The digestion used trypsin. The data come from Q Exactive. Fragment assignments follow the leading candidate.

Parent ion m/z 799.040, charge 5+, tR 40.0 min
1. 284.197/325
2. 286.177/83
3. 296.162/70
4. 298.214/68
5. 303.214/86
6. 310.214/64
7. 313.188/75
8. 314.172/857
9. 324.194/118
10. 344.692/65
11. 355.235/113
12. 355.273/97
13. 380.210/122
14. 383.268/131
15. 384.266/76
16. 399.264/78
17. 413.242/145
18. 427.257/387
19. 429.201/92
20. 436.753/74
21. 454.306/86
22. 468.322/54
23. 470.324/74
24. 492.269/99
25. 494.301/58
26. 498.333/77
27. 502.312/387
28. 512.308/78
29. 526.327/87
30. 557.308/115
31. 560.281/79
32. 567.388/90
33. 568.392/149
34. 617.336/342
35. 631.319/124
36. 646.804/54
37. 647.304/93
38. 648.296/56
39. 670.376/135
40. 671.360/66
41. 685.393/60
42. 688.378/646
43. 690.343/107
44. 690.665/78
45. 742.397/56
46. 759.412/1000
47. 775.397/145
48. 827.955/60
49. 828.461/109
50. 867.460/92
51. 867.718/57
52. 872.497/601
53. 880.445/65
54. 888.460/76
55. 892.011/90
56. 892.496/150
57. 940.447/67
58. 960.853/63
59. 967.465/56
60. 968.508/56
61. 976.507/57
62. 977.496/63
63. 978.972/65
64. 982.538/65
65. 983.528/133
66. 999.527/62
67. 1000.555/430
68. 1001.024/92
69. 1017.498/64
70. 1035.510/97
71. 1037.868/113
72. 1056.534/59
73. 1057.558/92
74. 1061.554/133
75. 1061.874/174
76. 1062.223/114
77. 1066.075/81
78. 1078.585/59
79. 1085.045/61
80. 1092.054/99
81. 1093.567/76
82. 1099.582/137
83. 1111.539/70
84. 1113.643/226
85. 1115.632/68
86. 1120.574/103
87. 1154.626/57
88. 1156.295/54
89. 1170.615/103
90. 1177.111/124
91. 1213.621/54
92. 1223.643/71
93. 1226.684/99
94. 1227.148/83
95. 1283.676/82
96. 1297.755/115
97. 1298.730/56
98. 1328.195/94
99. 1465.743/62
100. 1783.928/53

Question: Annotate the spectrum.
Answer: y2 at 303.214, y4 at 502.312, y5 at 617.336, y6 at 688.378, y6²⁺ at 344.692, y7 at 759.412, y7²⁺ at 380.210, y8 at 872.497, y8²⁺ at 436.753, y9 at 1000.555, y10 at 1113.643, y12 at 1297.755, y15²⁺ at 827.955, y16²⁺ at 892.011, y24²⁺ at 1328.195, y26³⁺ at 960.853, y29³⁺ at 1037.868, y30³⁺ at 1061.554, y35³⁺ at 1226.684, b3 at 314.172, b4 at 427.257, b5 at 526.327, y6-H2O at 670.376, y7-NH3 at 742.397, y9-H2O at 982.538, y9-NH3 at 983.528, y9-NH3²⁺ at 492.269, b3-H2O at 296.162, a3 at 286.177, a4 at 399.264, a5 at 498.333, internal GLL at 284.197, internal LLA at 298.214, internal SPK at 313.188, internal LLQ at 355.235, internal LVGL at 383.268, internal ADEI at 429.201, internal LLQL at 468.322, y15²⁺ M+1 at 828.461

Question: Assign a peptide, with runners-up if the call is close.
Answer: ALELVGLLAGSSPKPADEIESMKDLEALLQLAADAQRK (very high)

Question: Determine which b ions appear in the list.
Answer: b3, b4 and b5.

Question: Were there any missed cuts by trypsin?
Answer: 2 missed: after K23 and R37.